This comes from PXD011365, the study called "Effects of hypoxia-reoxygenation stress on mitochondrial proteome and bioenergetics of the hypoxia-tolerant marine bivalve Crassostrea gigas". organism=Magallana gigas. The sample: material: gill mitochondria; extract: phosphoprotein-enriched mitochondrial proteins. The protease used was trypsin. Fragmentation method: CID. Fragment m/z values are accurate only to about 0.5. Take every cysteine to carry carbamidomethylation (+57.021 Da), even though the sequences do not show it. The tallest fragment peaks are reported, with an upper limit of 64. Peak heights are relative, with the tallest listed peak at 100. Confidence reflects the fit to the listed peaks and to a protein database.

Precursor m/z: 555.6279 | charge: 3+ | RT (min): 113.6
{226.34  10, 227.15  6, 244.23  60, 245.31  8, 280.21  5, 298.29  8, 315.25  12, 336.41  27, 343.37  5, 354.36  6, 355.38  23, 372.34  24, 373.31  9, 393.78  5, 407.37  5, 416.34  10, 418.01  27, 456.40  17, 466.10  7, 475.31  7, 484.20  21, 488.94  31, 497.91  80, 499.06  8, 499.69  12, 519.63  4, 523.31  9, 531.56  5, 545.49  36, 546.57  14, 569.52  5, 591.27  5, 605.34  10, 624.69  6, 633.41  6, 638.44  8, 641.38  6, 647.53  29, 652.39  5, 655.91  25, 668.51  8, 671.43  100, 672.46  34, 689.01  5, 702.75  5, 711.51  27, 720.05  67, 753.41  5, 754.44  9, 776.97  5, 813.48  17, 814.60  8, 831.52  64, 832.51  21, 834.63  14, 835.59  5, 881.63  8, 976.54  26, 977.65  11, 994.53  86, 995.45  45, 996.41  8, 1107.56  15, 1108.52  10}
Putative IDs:
- ILQTPDYYLWQPK [firm, 99%]
Elemental formula: C81H117N17O21 | Calculated monoisotopic mass: 1663.8610 Da | Error: +0.5 ppm | Bond coverage: 9 of 12 | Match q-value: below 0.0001 | Order taken from the database: P5-D6, P12-K13
Fragment ions: 671.43 y5; 994.53 b8; 497.91 b8^2+; 720.05 y11^2+; 831.52 b7; 244.23 y2; 995.45 b8 isotope; 545.49 b9-H2O^2+; 672.46 y5 isotope; 488.94 b8-H2O^2+; 336.41 y5^2+; 418.01 y6^2+; 976.54 b8-H2O; 655.91 y10^2+; 372.34 y3; 355.38 b3; 832.51 b7 isotope; 456.40 b4; 813.48 b7-H2O; 1107.56 b9; 834.63 y6; 499.69 y7^2+; 977.65 b8-H2O isotope; 1108.52 b9 isotope; 226.34 y2-H2O; 605.34 y9^2+; 416.34 b7^2+; 668.51 b6; 814.60 b7-H2O isotope; 638.44 b10-H2O^2+; 354.36 y3-H2O; 407.37 b7-H2O^2+; 835.59 y6 isotope